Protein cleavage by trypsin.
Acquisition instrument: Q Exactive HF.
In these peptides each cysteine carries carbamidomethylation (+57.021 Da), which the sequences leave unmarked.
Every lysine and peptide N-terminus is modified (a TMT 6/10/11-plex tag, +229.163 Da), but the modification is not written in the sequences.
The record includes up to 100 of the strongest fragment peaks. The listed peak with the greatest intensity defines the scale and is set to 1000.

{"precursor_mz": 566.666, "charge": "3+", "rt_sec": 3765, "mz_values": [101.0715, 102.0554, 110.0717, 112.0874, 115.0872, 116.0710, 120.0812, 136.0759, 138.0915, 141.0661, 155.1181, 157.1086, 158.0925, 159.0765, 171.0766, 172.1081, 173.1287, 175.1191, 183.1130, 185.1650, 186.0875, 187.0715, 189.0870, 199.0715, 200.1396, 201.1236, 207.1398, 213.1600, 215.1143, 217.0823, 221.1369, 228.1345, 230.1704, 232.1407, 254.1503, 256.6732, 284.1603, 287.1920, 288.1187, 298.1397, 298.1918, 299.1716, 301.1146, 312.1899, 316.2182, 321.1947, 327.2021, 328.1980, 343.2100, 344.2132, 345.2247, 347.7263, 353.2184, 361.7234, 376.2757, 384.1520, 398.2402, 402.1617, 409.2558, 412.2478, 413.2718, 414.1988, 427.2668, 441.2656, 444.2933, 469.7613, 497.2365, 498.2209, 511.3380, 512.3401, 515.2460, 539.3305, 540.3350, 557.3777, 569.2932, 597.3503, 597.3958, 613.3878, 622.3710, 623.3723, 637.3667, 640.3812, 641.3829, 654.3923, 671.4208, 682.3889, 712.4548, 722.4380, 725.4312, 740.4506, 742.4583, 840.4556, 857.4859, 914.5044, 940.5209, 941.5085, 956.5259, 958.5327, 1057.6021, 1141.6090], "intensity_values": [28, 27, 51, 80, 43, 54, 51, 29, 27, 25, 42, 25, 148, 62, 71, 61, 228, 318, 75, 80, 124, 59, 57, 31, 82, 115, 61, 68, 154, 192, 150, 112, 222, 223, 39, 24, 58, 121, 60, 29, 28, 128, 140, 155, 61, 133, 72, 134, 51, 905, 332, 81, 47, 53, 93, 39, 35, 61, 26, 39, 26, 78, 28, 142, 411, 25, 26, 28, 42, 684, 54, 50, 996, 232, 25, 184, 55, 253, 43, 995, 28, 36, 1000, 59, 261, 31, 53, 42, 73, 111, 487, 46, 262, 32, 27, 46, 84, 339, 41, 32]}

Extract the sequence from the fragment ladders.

The neutral mass is 1696.976 Da for the 3+ precursor at m/z 566.666.

y ions read from the C-terminal end; the starting point is water plus a proton (19.018):
y1 175.1191: +156.1013 = R
y2 232.1407: +57.0216 = G
y3 345.2247: +113.0840 = L/I
y4 444.2933: +99.0686 = V
y5 557.3777: +113.0844 = L/I
y6 671.4208: +114.0431 = N
y7 742.4583: +71.0375 = A
y8 857.4859: +115.0276 = D
y9 958.5327: +101.0468 = T
y10 1057.6021: +99.0694 = V
Difference between MH+ and the last y ion: 640.38 = a gap, not read here

Stepping through the b ions from the N-terminus, beginning from a proton (1.007):
b1 287.1920: +286.1847 = G with the terminal +229.16
b2 344.2132: +57.0212 = G
b3 441.2656: +97.0524 = P
b4 540.3350: +99.0694 = V
b5 641.3829: +101.0479 = T
b6 740.4506: +99.0677 = V
b8 956.5259: +216.0753 = a gap, perhaps D + T, or E + S
b10 1141.6090: +185.0831 = a gap, perhaps A + N, or G + Q

It matches GGPVTVTDANLVLGR, which is 1696.967 Da by calculation. The steps do not tell L from I, so the letters chosen there are not shown by the ladders.

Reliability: confident
Annotated peaks:
112.0874  imm(R-NH3)
157.1086  y1-H2O
158.0925  y1-NH3
159.0765  int. DA-CO
173.1287  int. VT-CO
175.1191  y1
183.1130  int. VT-H2O
185.1650  int. LV-CO
186.0875  int. AN
187.0715  int. DA
189.0870  int. TD-CO
199.0715  int. TD-H2O
200.1396  int. NL-CO
201.1236  int. VT
213.1600  int. LV
215.1143  y2-NH3
217.0823  int. TD
228.1345  int. NL
230.1704  cleaved tag
232.1407  y2
254.1503  int. GPV
287.1920  b1
288.1187  int. TDA
299.1716  int. ANL
301.1146  int. DAN
316.2182  a2
327.2021  int. NLV
328.1980  y3-NH3
344.2132  b2
345.2247  y3
398.2402  int. ANLV
402.1617  int. TDAN
413.2718  a3
414.1988  int. DANL
427.2668  y4-NH3
441.2656  b3
444.2933  y4
512.3401  a4
540.3350  b4
557.3777  y5
613.3878  a5
623.3723  b5-H2O
641.3829  b5
654.3923  y6-NH3
671.4208  y6
712.4548  a6
722.4380  b6-H2O
725.4312  y7-NH3
740.4506  b6
742.4583  y7
840.4556  y8-NH3
857.4859  y8
940.5209  y9-H2O
941.5085  y9-NH3
956.5259  b8
958.5327  y9
1057.6021  y10
1141.6090  b10